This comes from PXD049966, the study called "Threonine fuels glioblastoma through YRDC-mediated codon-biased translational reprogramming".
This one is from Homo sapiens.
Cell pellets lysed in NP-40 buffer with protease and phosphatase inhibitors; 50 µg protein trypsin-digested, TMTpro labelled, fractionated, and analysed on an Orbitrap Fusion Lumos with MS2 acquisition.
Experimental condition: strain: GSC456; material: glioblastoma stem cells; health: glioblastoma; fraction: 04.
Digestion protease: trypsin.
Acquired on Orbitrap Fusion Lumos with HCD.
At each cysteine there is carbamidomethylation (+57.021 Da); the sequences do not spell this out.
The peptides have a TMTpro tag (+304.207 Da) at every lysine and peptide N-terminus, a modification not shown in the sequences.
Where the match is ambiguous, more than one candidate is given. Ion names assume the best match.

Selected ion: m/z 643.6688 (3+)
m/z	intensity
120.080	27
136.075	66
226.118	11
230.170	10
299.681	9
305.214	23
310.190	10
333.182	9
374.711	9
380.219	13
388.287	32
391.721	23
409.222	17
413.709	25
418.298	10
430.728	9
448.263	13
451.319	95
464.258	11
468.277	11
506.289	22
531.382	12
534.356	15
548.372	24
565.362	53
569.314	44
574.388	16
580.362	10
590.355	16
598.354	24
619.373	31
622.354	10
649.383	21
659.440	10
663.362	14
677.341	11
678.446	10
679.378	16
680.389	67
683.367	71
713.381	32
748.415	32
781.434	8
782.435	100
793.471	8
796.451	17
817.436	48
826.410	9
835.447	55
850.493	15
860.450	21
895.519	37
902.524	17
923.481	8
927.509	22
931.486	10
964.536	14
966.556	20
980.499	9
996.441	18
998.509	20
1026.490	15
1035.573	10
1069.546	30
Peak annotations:
451.319  y1 +K
598.354  y2 +M(+15.99)
299.681  y2^2+
713.381  y3 +N(+0.98)
860.450  y4 +F
430.728  y4^2+
931.486  y5 +A
506.289  b2 +NS
619.373  b3 +L
748.415  b4 +E
835.447  b5 +S
998.509  b6 +Y
1069.546  b7 +A
534.356  y2-CH4SO
649.383  y3-CH4SO
796.451  y4-CH4SO
817.436  b5-H2O
980.499  b6-H2O
120.080  F immonium
136.075  Y immonium
305.214  whole tag
Call: NSLESYAFN(+0.98)M(+15.99)K
P(correct): 99%
Mods: deamidation on N9 and oxidation on M10
Elemental formula: C73[13C]14H135N15[15N]4O27S
Monoisotopic mass: 1927.9847 Da
Mass error: -0.0 ppm
Backbone bonds with an ion: 9 of 10
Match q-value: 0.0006
Species: Homo sapiens
Order not shown by the fragments: N1-S2